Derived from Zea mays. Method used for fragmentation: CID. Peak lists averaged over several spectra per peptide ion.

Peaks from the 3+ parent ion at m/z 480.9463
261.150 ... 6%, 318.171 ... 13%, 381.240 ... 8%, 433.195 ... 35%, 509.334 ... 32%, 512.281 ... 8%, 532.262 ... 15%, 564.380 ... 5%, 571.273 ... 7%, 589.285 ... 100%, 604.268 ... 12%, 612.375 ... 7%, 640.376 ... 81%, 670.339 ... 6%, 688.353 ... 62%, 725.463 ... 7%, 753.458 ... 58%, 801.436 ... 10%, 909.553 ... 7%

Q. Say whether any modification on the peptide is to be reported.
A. Yes, it bears deamidation on N11.

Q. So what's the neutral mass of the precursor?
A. 1439.817 Da, found by subtracting 1.00728 from the m/z and multiplying the difference by 3.

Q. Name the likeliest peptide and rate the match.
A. KPAVIMIVGVN[Deamidated]GGGK
Chance of being right: 0.99

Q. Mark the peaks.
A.
261.150  y3
318.171  y4
433.195  y5
532.262  y6
589.285  y7
688.353  y8
801.436  y9
509.334  b5
640.376  b6
753.458  b7
909.553  b9
612.375  a6
725.463  a7
381.240  internal PAVI
512.281  internal PAVIM

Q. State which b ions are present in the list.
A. b5, b6, b7 and b9.

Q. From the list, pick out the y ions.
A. y3, y4, y5, y6, y7, y8 and y9.

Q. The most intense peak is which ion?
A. The peak at m/z 589.285 is y7: the last 7 residues (GVNGGGK), charge 1+.